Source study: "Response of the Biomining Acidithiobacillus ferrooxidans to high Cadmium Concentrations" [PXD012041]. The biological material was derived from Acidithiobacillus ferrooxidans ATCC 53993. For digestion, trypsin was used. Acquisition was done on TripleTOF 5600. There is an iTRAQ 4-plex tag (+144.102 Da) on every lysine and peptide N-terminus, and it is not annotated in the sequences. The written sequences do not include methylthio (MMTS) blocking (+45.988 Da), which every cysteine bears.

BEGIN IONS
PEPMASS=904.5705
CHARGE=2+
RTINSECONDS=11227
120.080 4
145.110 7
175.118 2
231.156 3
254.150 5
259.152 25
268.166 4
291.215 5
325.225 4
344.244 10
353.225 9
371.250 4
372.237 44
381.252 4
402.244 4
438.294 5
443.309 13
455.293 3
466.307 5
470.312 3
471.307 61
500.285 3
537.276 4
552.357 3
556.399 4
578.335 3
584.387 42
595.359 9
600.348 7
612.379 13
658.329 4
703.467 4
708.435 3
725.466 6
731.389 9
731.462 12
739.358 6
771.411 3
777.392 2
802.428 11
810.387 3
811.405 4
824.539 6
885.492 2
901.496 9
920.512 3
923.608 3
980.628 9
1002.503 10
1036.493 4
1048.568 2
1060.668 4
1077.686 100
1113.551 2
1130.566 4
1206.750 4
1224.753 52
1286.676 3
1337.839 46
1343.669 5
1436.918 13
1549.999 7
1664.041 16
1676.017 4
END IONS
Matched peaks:
175.12	y(1) +R
402.24	y(4) +GIG
612.38	y(6) +PL
725.47	y(7) +L
824.54	y(8) +V
923.61	y(9) +V
980.63	y(10) +G
1077.69	y(11) +P
1224.75	y(12) +F
1337.84	y(13) +L
1436.92	y(14) +V
1550.00	y(15) +L
259.15	b(1) +N
372.24	b(2) +L
471.31	b(3) +V
584.39	b(4) +L
731.46	b(5) +F
595.36	y(6)-17
708.44	y(7)-17
1060.67	y(11)-17
231.16	a(1)
344.24	a(2)
443.31	a(3)
556.40	a(4)
703.47	a(5)
254.15	int PGV
268.17	int PLG
381.25	int LPLG
466.31	int PGVVL
120.08	immonium F
145.11	tag ion
Candidates, best first:
1. NLVLFPGVVLPLGIGR: secure, 99%
Modified residues: only the fixed ones
Chemical formula: C84[13C]3H146N21[15N]O19
Mass error: +3.3 ppm
Protein's organism: Acidithiobacillus ferrooxidans
Precursor neutral mass: 1807.126 Da
Stretches of unproven order: P11-L12, G13-G15